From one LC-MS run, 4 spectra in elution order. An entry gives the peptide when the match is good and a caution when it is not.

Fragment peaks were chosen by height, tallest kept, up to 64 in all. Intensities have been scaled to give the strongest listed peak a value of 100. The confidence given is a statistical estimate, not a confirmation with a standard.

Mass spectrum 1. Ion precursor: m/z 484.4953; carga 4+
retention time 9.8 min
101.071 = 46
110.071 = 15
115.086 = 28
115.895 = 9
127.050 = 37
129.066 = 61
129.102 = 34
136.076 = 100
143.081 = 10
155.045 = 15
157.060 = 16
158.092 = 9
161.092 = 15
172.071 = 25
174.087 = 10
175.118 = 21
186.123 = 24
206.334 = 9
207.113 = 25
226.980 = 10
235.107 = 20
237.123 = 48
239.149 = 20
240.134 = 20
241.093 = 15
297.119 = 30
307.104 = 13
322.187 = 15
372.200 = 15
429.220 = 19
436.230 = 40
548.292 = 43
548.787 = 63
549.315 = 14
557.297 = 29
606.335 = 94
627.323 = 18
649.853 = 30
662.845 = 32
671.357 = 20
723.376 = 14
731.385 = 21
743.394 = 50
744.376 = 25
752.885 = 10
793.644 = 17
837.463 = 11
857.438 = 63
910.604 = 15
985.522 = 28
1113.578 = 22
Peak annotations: 101.071 -> a2, 110.071 -> imm(H), 129.066 -> b2, 136.076 -> imm(Y), 158.092 -> y1-NH3, 172.071 -> internal GN, 175.118 -> y1, 207.113 -> internal YA-CO, 235.107 -> internal YA, 322.187 -> y2, 372.200 -> y6²⁺, 429.220 -> y7²⁺, 436.230 -> y3, 549.315 -> y4, 606.335 -> y5, 627.323 -> y10-NH3²⁺, 662.845 -> y11-NH3²⁺, 671.357 -> y11²⁺, 743.394 -> y6, 744.376 -> y12-NH3²⁺, 752.885 -> y12²⁺, 857.438 -> y7, 985.522 -> y8
Sequence: AGNSTYARQ[+0.9840]KNHGINFR
Assignment confidence: 0.65
Other possibilities: AGN[+0.9840]STYARQKNHGINFR [0.20]
Protein match: Ribulose bisphosphate carboxylase large chain (rbcL, Q9TK52)
Position in protein: 299-315
Species: Phaeodactylum tricornutum
Neutral mass: 1933.952 Da

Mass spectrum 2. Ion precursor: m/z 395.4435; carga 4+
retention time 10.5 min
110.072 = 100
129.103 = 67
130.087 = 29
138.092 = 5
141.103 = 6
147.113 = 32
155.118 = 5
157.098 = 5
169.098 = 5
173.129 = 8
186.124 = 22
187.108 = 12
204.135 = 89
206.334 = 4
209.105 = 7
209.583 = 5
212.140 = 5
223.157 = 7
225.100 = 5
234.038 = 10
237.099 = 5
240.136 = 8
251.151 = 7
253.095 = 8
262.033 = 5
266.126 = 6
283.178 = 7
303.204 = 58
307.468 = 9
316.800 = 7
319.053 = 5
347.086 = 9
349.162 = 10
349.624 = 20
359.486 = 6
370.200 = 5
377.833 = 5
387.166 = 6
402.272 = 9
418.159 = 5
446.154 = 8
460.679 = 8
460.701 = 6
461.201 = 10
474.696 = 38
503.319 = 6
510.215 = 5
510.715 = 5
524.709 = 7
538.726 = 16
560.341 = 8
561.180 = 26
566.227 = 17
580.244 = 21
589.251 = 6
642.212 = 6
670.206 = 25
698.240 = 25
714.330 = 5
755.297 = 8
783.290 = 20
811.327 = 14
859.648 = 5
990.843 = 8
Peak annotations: 110.072 -> imm(H), 129.103 -> y1-H2O, 130.087 -> y1-NH3, 147.113 -> y1, 157.098 -> internal GV, 186.124 -> y2-H2O, 187.108 -> y2-NH3, 204.135 -> y2, 209.105 -> internal HA, 223.157 -> internal HI-CO, 251.151 -> internal HI, 266.126 -> internal HAG, 303.204 -> y3, 316.800 -> b8³⁺, 347.086 -> b3-H2O, 349.624 -> b6²⁺, 359.486 -> b10³⁺, 402.272 -> y4, 446.154 -> b4-H2O, 474.696 -> b8²⁺, 503.319 -> y5, 510.215 -> b9²⁺, 510.715 -> b9²⁺ isotope, 538.726 -> b10²⁺, 560.341 -> y6, 561.180 -> b5, 580.244 -> b11-H2O²⁺, 589.251 -> b11²⁺, 698.240 -> b6, 811.327 -> b7
Sequence: M[+15.9949]C[+57.0215]GVD[-18.0106]HIHAGTVVGK
Assignment confidence: 0.80
Neutral mass: 1577.745 Da

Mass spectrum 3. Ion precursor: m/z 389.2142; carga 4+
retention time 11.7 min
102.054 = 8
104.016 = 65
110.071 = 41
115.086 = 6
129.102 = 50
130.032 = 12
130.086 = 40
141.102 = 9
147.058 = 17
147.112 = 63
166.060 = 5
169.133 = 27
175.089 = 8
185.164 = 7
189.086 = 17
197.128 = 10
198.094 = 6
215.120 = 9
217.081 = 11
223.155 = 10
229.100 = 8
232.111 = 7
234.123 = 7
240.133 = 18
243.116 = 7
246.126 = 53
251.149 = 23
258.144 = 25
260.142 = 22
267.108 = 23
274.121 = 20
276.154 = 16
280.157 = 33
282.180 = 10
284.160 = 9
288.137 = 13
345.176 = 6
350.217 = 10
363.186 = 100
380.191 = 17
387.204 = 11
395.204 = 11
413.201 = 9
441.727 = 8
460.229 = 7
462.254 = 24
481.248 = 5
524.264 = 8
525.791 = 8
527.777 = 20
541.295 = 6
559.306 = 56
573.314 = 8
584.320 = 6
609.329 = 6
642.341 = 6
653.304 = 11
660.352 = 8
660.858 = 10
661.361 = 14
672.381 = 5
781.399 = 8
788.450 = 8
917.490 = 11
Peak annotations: 102.054 -> imm(E), 110.071 -> imm(H), 129.102 -> y1-H2O, 130.086 -> y1-NH3, 147.112 -> y1, 169.133 -> internal PV-CO, 189.086 -> internal SE-CO, 197.128 -> internal PV, 217.081 -> internal SE, 223.155 -> internal LH-CO, 246.126 -> internal C[+71.0371]V-CO, 251.149 -> internal LH, 258.144 -> y2-H2O, 260.142 -> a2, 267.108 -> internal HE, 274.121 -> internal C[+71.0371]V, 276.154 -> y2, 280.157 -> y5²⁺, 284.160 -> internal PVS, 288.137 -> b2, 345.176 -> y3-H2O, 350.217 -> internal VLH, 363.186 -> y3, 380.191 -> internal LHE, 387.204 -> b3, 395.204 -> internal HEK, 413.201 -> internal PVSE, 462.254 -> y4, 524.264 -> internal C[+71.0371]VLH, 527.777 -> y9²⁺, 541.295 -> y5-H2O, 559.306 -> y5, 584.320 -> y10²⁺, 642.341 -> y6-H2O, 660.352 -> y6, 788.450 -> y7, 917.490 -> y8
Sequence: LC[+71.0371]VLHEKTPVSEK
Assignment confidence: 0.75
Neutral mass: 1552.828 Da

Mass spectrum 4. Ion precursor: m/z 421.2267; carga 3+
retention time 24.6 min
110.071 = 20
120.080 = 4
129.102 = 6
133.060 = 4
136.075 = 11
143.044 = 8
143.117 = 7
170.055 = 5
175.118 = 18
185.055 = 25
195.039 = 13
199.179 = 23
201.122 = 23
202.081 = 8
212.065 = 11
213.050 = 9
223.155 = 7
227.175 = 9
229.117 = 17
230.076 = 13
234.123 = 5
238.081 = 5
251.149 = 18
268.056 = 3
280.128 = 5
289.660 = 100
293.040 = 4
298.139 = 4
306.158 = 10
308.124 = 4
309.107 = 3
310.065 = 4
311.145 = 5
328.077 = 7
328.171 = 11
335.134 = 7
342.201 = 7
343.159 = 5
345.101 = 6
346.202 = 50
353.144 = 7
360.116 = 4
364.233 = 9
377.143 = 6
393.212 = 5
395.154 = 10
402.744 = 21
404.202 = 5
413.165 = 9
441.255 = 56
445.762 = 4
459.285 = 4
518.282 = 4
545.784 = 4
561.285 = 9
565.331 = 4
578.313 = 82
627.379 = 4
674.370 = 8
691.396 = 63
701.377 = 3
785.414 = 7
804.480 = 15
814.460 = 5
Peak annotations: 110.071 -> imm(H), 175.118 -> y1, 199.179 -> internal LI-CO, 201.122 -> internal DL-CO, 202.081 -> a2, 212.065 -> b2-H2O, 213.050 -> b2-NH3, 223.155 -> internal LH-CO, 227.175 -> internal LI, 229.117 -> internal DL, 230.076 -> b2, 251.149 -> internal LH, 289.660 -> y4²⁺, 311.145 -> y2-NH3, 328.077 -> b3-NH3, 328.171 -> y2, 342.201 -> internal DLI, 343.159 -> internal NDL, 345.101 -> b3, 346.202 -> y5²⁺, 364.233 -> internal ILH, 402.744 -> y6²⁺, 404.202 -> internal HLH[+15.9949], 441.255 -> y3, 459.285 -> y7²⁺, 561.285 -> y4-NH3, 578.313 -> y4, 674.370 -> y5-NH3, 691.396 -> y5, 804.480 -> y6
Sequence: DNDLILHLH[+15.9949]R
Assignment confidence: 0.90
Chemical formula: C54H88N18O17
Bonds covered: 8 of 9
Protein match: Ribulose bisphosphate carboxylase large chain (rbcL, Q9TK52)
Position in protein: 289-298
Species: Phaeodactylum tricornutum
Neutral mass: 1260.658 Da

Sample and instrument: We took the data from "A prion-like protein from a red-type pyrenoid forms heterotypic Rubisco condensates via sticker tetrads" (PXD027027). Species of origin: Phaeodactylum tricornutum CCAP 1055/1. Mid-log cultures (optionally DSP-crosslinked) lysed with glass beads; soluble fraction immunoprecipitated with anti-Rubisco on Protein A resin; SDS elution, concentrated in blocking SDS gel, in-gel digestion; LC-MS/MS on Q Exactive. Recorded for this sample: strain: CCAP 1055/1; material: cells, soluble lysate fraction; extract: anti-Rubisco co-immunoprecipitation. enzyme=trypsin. MS2 spectra: HCD, acquired on Q Exactive.